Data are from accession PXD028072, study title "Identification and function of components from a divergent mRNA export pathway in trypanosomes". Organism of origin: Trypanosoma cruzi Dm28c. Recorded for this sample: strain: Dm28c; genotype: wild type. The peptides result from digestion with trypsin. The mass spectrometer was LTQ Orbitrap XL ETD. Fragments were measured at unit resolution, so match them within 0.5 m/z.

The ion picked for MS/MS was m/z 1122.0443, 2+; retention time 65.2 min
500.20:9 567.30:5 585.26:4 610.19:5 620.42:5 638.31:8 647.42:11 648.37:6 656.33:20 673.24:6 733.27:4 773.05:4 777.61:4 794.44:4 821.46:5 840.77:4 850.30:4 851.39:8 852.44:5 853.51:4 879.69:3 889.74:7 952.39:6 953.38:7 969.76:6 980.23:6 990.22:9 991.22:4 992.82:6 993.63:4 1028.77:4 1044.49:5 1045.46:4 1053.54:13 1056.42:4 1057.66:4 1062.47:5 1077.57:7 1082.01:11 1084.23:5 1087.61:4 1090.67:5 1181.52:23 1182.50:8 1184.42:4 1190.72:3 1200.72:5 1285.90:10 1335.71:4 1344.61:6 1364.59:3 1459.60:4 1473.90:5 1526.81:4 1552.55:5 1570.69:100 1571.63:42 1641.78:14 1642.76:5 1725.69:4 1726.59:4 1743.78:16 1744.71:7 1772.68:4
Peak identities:
- y4, 500.20
- y5 +F, 647.42
- y6 +F, 794.44
- y7 +G, 851.39
- y8 +T, 952.39
- y9 +T, 1053.54
- y11 +GA, 1181.52
- y12 +Y, 1344.61
- y14 +PE, 1570.69
- y15 +A, 1641.78
- y15^2, 821.46
- b7, 673.24
- b10 +PEY, 1062.47
- b17, 1743.78
- b6-NH3, 585.26
- b7-NH3, 656.33
- b10-H2O, 1044.49
- b17-H2O, 1725.69
- a14, 1364.59
- y5 isotope, 648.37
- y7 isotope, 852.44
- y11 isotope, 1182.50
- y14 isotope, 1571.63
- y15 isotope, 1642.76
- b17-H2O isotope, 1726.59
- b17 isotope, 1744.71
Proposed peptide: ATLANMAPEYGATTGFFPIDR
How sure: 99%
Close rivals: none close
Chemical formula: C101H151N25O31S | Calculated mass: 2242.0729 Da | Intensity explained: 63% | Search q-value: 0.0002 | From protein: Aconitate hydratase (TCDM_02343, V5B6G9) | Residues: 306-326 | Species: Trypanosoma cruzi | Stretches of unproven order: A1-M6, P8-E9, G11-A12, P18-R21